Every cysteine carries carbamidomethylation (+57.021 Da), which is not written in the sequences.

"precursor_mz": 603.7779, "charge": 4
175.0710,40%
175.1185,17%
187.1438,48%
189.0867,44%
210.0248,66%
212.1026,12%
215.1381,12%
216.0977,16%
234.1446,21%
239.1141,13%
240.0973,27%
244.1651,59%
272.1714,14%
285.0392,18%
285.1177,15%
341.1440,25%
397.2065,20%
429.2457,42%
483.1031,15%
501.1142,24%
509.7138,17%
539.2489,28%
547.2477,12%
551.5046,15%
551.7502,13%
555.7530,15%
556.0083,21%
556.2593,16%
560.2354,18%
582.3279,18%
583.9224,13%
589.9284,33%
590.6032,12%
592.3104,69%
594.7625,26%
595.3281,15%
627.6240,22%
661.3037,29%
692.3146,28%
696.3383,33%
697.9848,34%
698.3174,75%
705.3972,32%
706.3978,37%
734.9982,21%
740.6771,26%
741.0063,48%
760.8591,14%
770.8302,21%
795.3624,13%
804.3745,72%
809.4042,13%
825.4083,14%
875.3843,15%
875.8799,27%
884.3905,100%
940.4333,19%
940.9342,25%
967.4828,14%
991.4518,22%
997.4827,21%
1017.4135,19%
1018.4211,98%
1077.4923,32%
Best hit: SSQQTLCSEWKHDNEGKYSK
Chance of being right: 0.99
Elemental formula: C101H154N30O37S
Precursor mass error: +0.5 ppm
Share of listed intensity explained: 33%
Bond coverage: 13 of 19
Protein match: A-kinase anchor protein 17B (Akap17b, A2A3V1)
Organism: Mus musculus
Measured neutral mass: 2411.082 Da
Fragment matches: 175.0710: b(2), 234.1446: y(2), 285.1177: b(3)-H2O, 397.2065: y(3), 539.2489: y(9)(2+), 582.3279: y(5), 589.9284: y(14)(3+), 627.6240: y(15)(3+), 661.3037: y(16)(3+), 696.3383: y(11)(2+), 760.8591: y(12)(2+), 795.3624: y(13)-H2O(2+), 804.3745: y(13)(2+), 825.4083: y(7), 875.8799: y(14)-NH3(2+), 884.3905: y(14)(2+), 940.4333: y(8), 940.9342: y(15)(2+), 991.4518: y(16)(2+), 1077.4923: y(9)

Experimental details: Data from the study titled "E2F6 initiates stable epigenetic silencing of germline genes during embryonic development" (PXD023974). Species: Mus musculus. The study asks how the transcription factor E2F6, a PRC1.6 subunit, targets DNA methylation silencing to germline genes in early mouse embryonic development. For the proteomics part, anti-HA immunoprecipitations from nuclear extracts of mouse embryonic stem cells stably expressing 3xHA-E2F6 were compared with immunoprecipitations from untransfected control cells to identify E2F6 interaction partners. Conditions of this sample: strain: E14TG2a embryonic stem cells; material: nuclear extract; genotype: 3xHA-E2F6 expressing; treatment: anti-HA immunoprecipitation. Mass spectrometer: Q Exactive Plus.